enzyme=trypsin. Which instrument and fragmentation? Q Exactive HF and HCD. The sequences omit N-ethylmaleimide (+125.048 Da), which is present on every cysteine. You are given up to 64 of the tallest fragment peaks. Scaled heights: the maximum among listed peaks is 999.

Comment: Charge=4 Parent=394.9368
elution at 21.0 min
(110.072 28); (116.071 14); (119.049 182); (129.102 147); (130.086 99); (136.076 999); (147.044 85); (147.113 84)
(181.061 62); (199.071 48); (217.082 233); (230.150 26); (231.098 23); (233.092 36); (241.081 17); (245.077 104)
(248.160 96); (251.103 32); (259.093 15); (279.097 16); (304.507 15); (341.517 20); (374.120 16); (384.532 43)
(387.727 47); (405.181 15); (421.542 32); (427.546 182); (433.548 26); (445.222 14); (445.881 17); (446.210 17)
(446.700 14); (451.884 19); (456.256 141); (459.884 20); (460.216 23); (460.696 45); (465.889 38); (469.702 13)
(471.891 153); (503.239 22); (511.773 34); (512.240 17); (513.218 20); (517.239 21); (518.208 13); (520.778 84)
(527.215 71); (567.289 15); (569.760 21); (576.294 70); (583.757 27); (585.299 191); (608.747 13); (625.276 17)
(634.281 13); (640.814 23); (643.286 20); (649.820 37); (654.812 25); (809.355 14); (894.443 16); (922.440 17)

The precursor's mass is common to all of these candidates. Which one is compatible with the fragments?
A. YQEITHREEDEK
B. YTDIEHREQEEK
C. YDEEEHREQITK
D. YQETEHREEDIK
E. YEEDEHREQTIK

YDEEEHREQITK, candidate C. Matched ions (b and y): 2 for A, 2 for B, 12 for C, 2 for D and 7 for E.

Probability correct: 0.99
Identified fragments:
mz,ion
110.072,immonium H
116.071,y2-NH3++
129.102,y1-H2O
130.086,y1-NH3
136.076,immonium Y
147.113,y1
217.082,internal DE-CO
230.150,y2-H2O
231.098,internal EE-CO
241.081,internal EE-H2O
245.077,internal DE
248.160,y2
251.103,a2
259.093,internal EE
279.097,b2
304.507,y7+++
374.120,internal DEE
387.727,y6++
433.548,y10+++
456.256,y7++
471.891,y11+++
511.773,y8-H2O++
520.778,y8++
576.294,y9-H2O++
585.299,y9++
608.747,b9++
640.814,y10-H2O++
649.820,y10++